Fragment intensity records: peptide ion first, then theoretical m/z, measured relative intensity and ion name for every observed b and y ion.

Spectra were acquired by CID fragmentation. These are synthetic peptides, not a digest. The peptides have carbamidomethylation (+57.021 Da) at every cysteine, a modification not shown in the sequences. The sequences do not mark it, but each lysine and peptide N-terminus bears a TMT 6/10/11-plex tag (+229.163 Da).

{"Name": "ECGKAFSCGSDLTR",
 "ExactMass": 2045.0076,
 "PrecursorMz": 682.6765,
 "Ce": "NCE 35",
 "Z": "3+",
 "peaks": {"359.213": [6, "b1"], "389.251": [40, "y3"], "467.265": [6, "b4^2"], "502.784": [10, "b5^2"], "504.278": [1, "y4"], "519.243": [3, "b2"], "576.265": [26, "b3"], "619.834": [9, "b7^2"], "648.331": [5, "y6"], "699.849": [6, "b8^2"], "728.360": [4, "b9^2"], "764.393": [6, "y12^2"], "771.876": [8, "b10^2"], "808.362": [4, "y7"], "829.389": [100, "b11^2"], "844.408": [14, "y13^2"], "885.931": [10, "b12^2"], "895.394": [9, "y8"], "936.455": [19, "b13^2"], "1042.462": [5, "y9"], "1113.499": [4, "y10"]}}

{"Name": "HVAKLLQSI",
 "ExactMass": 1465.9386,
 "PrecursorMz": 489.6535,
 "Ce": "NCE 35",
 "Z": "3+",
 "peaks": {"219.134": [12, "y2"], "269.171": [2, "b3^2"], "347.193": [7, "y3"], "367.229": [3, "b1"], "447.800": [23, "b4^2"], "460.277": [3, "y4"], "466.298": [3, "b2"], "504.342": [23, "b5^2"], "537.335": [1, "b3"], "550.866": [2, "y8^2"], "560.884": [96, "b6^2"], "573.361": [2, "y5"], "624.913": [100, "b7^2"], "668.429": [19, "b8^2"]}}

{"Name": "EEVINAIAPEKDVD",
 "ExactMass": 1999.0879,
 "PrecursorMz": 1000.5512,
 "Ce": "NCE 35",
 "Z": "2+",
 "peaks": {"359.213": [7, "b1"], "488.255": [30, "b2"], "587.324": [34, "b3"], "700.408": [33, "b4"], "705.398": [16, "y4"], "707.393": [26, "y11^2"], "814.451": [37, "b5"], "826.985": [13, "b11^2"], "834.441": [4, "y5"], "884.498": [100, "b12^2"], "885.488": [88, "b6"], "931.493": [88, "y6"], "934.032": [26, "b13^2"], "1002.531": [2, "y7"], "1069.609": [57, "b8"], "1115.615": [23, "y8"], "1186.652": [17, "y9"], "1295.704": [4, "b10"], "1300.695": [27, "y10"], "1413.779": [16, "y11"], "1512.847": [8, "y12"], "1641.890": [2, "y13"]}}

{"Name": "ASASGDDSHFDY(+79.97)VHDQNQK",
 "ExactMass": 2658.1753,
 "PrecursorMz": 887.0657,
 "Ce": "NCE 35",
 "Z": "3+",
 "peaks": {"301.207": [5, "b1"], "376.276": [19, "y1"], "388.239": [7, "b2"], "431.235": [1, "y5^2"], "459.276": [6, "b3"], "499.764": [31, "y6^2"], "504.334": [14, "y2"], "529.241": [15, "b9^2"], "546.308": [14, "b4"], "549.299": [9, "y7^2"], "602.775": [11, "b10^2"], "603.330": [17, "b5"], "618.377": [22, "y3"], "660.289": [34, "b11^2"], "670.814": [17, "y8^2"], "718.357": [49, "b6"], "728.327": [17, "y9^2"], "746.436": [47, "y4"], "781.804": [82, "b12^2"], "831.338": [37, "b13^2"], "833.384": [74, "b7"], "861.463": [92, "y5"], "870.391": [100, "y11^2"], "899.867": [5, "b14^2"], "913.907": [11, "y12^2"], "920.416": [15, "b8"], "957.381": [43, "b15^2"], "971.420": [4, "y13^2"], "998.522": [53, "y6"], "1021.410": [5, "b16^2"], "1057.475": [19, "b9"], "1078.431": [10, "b17^2"], "1097.590": [15, "y7"], "1100.960": [6, "y16^2"], "1136.479": [7, "y17^2"], "1204.543": [20, "b10"], "1319.570": [9, "b11"], "1340.620": [4, "y8"], "1455.647": [5, "y9"], "1602.715": [2, "y10"], "1661.668": [6, "b13"]}}

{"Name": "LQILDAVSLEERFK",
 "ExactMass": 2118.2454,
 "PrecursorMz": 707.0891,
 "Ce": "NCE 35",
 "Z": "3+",
 "peaks": {"340.226": [14, "y3^2"], "343.254": [10, "b1"], "376.276": [13, "y1"], "404.748": [25, "y4^2"], "469.269": [2, "y5^2"], "471.313": [17, "b2"], "523.344": [20, "y2"], "525.811": [3, "y6^2"], "569.327": [5, "y7^2"], "584.397": [15, "b3"], "618.861": [5, "y8^2"], "654.380": [100, "y9^2"], "679.445": [14, "y3"], "697.481": [7, "b4"], "711.893": [2, "y10^2"], "768.435": [20, "y11^2"], "798.962": [11, "b12^2"], "808.488": [4, "y4"], "812.508": [51, "b5"], "824.977": [19, "y12^2"], "872.496": [5, "b13^2"], "883.545": [17, "b6"], "889.006": [30, "y13^2"], "937.530": [4, "y5"], "982.613": [26, "b7"], "1050.615": [3, "y6"], "1069.646": [5, "b8"], "1137.646": [7, "y7"], "1182.729": [1, "b9"], "1236.715": [2, "y8"], "1307.752": [3, "y9"], "1311.772": [7, "b10"], "1422.779": [3, "y10"], "1440.815": [3, "b11"], "1535.863": [2, "y11"]}}

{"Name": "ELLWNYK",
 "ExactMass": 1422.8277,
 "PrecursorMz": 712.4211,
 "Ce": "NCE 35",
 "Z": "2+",
 "peaks": {"359.213": [53, "b1"], "376.276": [24, "y1"], "472.297": [71, "b2"], "539.339": [34, "y2"], "585.381": [77, "b3"], "653.382": [57, "y3"], "771.460": [29, "b4"], "839.461": [100, "y4"], "885.503": [27, "b5"], "952.545": [48, "y5"], "1048.567": [16, "b6"], "1065.629": [38, "y6"]}}

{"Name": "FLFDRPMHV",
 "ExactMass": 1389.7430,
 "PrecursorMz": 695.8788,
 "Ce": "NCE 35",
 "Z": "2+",
 "peaks": {"255.145": [7, "y2"], "377.239": [20, "b1"], "386.186": [1, "y3"], "451.221": [1, "y7^2"], "454.763": [7, "b5^2"], "483.238": [18, "y4"], "490.323": [12, "b2"], "503.290": [2, "b6^2"], "507.763": [3, "y8^2"], "568.810": [6, "b7^2"], "637.391": [100, "b3"], "639.340": [62, "y5"], "752.418": [65, "b4"], "754.366": [7, "y6"], "901.435": [16, "y7"], "908.519": [12, "b5"], "1014.519": [19, "y8"], "1136.612": [5, "b7"]}}